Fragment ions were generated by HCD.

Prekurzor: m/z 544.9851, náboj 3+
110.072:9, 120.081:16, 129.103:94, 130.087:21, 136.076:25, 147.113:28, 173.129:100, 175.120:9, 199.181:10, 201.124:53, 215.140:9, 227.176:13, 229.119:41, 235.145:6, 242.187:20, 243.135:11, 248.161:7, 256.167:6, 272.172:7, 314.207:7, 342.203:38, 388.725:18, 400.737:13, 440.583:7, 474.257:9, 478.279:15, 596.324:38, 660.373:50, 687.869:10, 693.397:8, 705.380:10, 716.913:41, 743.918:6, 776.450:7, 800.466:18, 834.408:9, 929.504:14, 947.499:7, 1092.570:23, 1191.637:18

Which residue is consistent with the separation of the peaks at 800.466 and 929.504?
The interval measures 129.038 and matches glutamate (E), residue mass 129.043.

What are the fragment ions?
147.113: y1+ | 248.161: y2+ | 800.466: y7+ | 400.737: y7++ | 929.504: y8+ | 1092.570: y9+ | 1191.637: y10+ | 596.324: y10++ | 660.373: y11++ | 440.583: y11+++ | 716.913: y12++ | 478.279: y12+++ | 201.124: b2+ | 314.207: b3+ | 693.397: b12++ | 743.918: b13++ | 129.103: y1-H2O+ | 130.087: y1-NH3+ | 173.129: a2+ | 215.140: internal TI | 242.187: internal IK | 136.076: immonium Y

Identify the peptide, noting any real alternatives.
VTIKVYEGERPLTK
ID confidence: 0.99
Runners-up: n/a